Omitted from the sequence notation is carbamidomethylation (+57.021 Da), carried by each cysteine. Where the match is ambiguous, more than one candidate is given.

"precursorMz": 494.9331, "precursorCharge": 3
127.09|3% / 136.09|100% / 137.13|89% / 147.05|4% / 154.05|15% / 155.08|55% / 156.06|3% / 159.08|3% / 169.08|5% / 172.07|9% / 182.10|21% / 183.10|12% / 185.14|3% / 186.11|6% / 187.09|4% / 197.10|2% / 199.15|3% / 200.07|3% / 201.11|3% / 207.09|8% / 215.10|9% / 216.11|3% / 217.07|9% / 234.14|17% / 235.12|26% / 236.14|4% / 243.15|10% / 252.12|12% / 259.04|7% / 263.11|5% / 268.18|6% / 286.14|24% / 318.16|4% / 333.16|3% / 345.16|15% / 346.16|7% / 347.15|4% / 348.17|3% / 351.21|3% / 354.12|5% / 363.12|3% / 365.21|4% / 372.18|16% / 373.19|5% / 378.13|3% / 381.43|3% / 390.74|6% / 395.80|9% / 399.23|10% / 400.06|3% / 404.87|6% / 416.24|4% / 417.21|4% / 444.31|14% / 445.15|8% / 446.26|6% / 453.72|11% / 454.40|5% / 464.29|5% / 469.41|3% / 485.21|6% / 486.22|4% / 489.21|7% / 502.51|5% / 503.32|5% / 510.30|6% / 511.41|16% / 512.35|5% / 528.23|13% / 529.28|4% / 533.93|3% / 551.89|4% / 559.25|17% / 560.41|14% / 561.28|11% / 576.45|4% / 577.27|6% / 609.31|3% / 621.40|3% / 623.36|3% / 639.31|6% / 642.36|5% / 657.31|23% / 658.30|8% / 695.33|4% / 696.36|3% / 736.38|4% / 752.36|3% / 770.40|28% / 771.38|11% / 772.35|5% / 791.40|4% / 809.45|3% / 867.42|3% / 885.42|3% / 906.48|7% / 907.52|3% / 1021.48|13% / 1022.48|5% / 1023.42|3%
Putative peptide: QAYVDK[Label:13C(6)15N(2)]LEELMK[Label:13C(6)15N(2)]
P(correct): 0.99
Chemical formula: C53[13C]12H107N11[15N]4O21S
Monoisotopic mass: 1481.7771 Da
Precursor mass error: +0.3 ppm
Intensity explained: 46%
Bonds covered: 10 of 11
Protein match: Heat shock protein 105 kDa (HSPH1, Q92598)
Protein positions: 686-697
Organism: Homo sapiens
Assigned peaks: 136.09 Y immonium | 155.08 y1 | 172.07 a2 | 182.10 b2-H2O | 200.07 b2 | 268.18 y2-H2O | 286.14 y2 | 345.16 b3-H2O | 363.12 b3 | 399.23 y3 | 400.06 y3 isotope | 453.72 y7++ | 510.30 y4-H2O | 511.41 y8++ | 528.23 y4 | 529.28 y4 isotope | 559.25 b5-H2O | 577.27 b5 | 639.31 y5-H2O | 642.36 y10++ | 657.31 y5 | 658.30 y5 isotope | 770.40 y6 | 771.38 y6 isotope | 906.48 y7 | 907.52 y7 isotope | 1021.48 y8 | 1022.48 y8 isotope

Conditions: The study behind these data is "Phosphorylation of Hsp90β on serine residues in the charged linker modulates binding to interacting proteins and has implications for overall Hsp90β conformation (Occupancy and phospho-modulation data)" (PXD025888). Organism(s): Homo sapiens. Acquired on Orbitrap Fusion. Fragments were measured at unit resolution, so match them within 0.5 m/z.